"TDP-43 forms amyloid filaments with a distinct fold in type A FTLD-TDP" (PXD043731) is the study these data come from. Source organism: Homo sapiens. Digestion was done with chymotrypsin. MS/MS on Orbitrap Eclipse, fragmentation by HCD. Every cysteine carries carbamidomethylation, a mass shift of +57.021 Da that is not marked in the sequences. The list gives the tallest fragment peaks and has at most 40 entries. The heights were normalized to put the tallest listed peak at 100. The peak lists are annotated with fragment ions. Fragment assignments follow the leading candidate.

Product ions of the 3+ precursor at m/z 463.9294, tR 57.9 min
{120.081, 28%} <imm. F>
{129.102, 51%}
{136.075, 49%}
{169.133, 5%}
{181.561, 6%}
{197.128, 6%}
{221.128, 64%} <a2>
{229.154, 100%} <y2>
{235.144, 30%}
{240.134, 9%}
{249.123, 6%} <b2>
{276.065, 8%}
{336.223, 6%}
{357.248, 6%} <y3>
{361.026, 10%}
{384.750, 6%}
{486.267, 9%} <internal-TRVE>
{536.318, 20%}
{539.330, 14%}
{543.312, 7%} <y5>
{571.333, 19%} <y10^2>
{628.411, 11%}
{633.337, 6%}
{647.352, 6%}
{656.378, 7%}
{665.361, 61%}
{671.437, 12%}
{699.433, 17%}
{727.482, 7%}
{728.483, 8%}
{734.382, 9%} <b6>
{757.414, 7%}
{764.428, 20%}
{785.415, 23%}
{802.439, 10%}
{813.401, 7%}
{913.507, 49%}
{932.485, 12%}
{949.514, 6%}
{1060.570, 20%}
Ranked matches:
1) TFTRVELGEKPL (fairly high)
PTMs: none
Formula: C63H104N16O19
Mass error: +0.0 ppm
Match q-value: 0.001
Source protein: Extended synaptotagmin-1 (ESYT1, Q9BSJ8)
Protein positions: 180-191
Species: Homo sapiens